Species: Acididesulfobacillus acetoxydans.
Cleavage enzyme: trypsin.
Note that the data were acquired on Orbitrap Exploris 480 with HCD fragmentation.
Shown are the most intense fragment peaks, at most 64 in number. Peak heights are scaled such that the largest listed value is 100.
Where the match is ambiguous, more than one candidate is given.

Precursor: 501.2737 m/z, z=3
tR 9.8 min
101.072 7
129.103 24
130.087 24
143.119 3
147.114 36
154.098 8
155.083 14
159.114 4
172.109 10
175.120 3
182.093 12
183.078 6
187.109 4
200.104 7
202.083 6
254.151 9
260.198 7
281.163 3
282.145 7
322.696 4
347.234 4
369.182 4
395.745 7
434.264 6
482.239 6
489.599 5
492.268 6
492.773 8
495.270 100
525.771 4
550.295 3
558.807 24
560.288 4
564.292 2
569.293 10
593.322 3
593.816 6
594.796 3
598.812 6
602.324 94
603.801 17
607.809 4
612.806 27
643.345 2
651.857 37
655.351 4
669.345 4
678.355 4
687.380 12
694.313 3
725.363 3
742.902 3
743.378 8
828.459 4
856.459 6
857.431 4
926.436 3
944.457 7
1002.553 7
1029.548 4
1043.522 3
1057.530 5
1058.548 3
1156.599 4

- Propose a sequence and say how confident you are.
  QAVSNPDRTVSSIK (high, 99%)

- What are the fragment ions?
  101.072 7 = a1
129.103 24 = y1-18
130.087 24 = y1-17
143.119 3 = unknown
147.114 36 = y1
154.098 8 = unknown
155.083 14 = unknown
159.114 4 = internal VS-28
172.109 10 = a2
175.120 3 = unknown
182.093 12 = b2-18
183.078 6 = b2-17
187.109 4 = internal VS
200.104 7 = b2
202.083 6 = internal SN
254.151 9 = unknown
260.198 7 = y2
281.163 3 = b3-18
282.145 7 = b3-17
322.696 4 = unknown
347.234 4 = y3
369.182 4 = b4-17
395.745 7 = y7^2
434.264 6 = y4
482.239 6 = b5-18
489.599 5 = unknown
492.268 6 = unknown
492.773 8 = unknown
495.270 100 = precursor-18^3
525.771 4 = b10-18^2
550.295 3 = y10-17^2
558.807 24 = y10^2
560.288 4 = unknown
564.292 2 = unknown
569.293 10 = b11-18^2
593.322 3 = y11-18^2
593.816 6 = y11-17^2
594.796 3 = unknown
598.812 6 = unknown
602.324 94 = y11^2
603.801 17 = unknown
607.809 4 = unknown
612.806 27 = b12-18^2
643.345 2 = y12-17^2
651.857 37 = y12^2
655.351 4 = unknown
669.345 4 = b13-18^2
678.355 4 = b13^2
687.380 12 = y13^2
694.313 3 = b7-18
725.363 3 = unknown
742.902 3 = unknown
743.378 8 = unknown
828.459 4 = unknown
856.459 6 = unknown
857.431 4 = unknown
926.436 3 = unknown
944.457 7 = unknown
1002.553 7 = unknown
1029.548 4 = unknown
1043.522 3 = unknown
1057.530 5 = unknown
1058.548 3 = unknown
1156.599 4 = unknown

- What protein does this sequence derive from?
  Chaperone protein DnaK (dnaK, A0A8S0WDN3), residues 57 to 70.

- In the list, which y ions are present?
  y1, y2, y3, y4, y7, y10, y11, y12 and y13.

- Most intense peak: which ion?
  The peak at m/z 495.270 is precursor-18^3: the whole peptide after loss of water.